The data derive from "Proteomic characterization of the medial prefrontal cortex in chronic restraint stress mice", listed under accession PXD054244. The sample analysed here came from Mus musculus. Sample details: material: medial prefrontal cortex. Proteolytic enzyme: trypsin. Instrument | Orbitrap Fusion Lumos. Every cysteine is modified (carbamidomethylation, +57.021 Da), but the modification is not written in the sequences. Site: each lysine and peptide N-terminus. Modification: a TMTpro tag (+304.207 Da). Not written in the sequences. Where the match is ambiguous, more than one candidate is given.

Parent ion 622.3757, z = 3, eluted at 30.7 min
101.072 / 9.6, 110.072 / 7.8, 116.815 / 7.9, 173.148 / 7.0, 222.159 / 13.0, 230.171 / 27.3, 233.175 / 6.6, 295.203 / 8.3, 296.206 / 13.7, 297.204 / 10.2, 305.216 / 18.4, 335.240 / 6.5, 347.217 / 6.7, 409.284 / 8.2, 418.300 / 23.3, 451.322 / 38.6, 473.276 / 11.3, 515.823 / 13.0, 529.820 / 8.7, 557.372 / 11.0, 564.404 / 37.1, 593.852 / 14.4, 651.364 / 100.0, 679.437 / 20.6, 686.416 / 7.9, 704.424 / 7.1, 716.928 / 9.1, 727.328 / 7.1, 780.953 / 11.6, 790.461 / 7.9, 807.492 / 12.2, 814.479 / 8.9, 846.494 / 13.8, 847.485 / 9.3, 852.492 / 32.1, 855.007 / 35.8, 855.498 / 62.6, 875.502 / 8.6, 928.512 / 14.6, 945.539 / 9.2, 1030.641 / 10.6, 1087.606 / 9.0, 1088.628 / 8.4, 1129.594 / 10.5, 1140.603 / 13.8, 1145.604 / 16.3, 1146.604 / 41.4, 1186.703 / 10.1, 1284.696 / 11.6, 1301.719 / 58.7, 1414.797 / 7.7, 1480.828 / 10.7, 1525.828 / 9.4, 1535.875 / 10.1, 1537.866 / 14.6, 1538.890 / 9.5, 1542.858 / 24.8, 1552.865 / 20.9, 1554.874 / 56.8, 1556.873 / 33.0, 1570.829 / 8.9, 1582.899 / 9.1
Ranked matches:
1. IREQNLQDIK, probability 99%
Elemental formula: C69[13C]14H143N19[15N]4O24; Theoretical neutral mass: 1864.1027 Da; Error: +1.4 ppm; Cleavages seen: 6 of 9; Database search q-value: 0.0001; Protein: Alpha-adducin (Add1, Q9QYC0); Protein positions: 506-515; Protein's organism: Mus musculus; Observed mass: 1864.105 Da
Explained peaks: immonium Q (101.072); whole tag (305.216); b1 (418.300); y1 (451.322); b5^2 (473.276); b6^2 (529.820); b2-NH3 (557.372); y2 (564.404); b7^2 (593.852); b8^2 (651.364); y3 (679.437); b3-NH3 (686.416); y4-NH3 (790.461); y4 (807.492); b4-NH3 (814.479); b5-NH3 (928.512); b5 (945.539); b7 (1186.703); b8-NH3 (1284.696); b8 (1301.719); b9 (1414.797)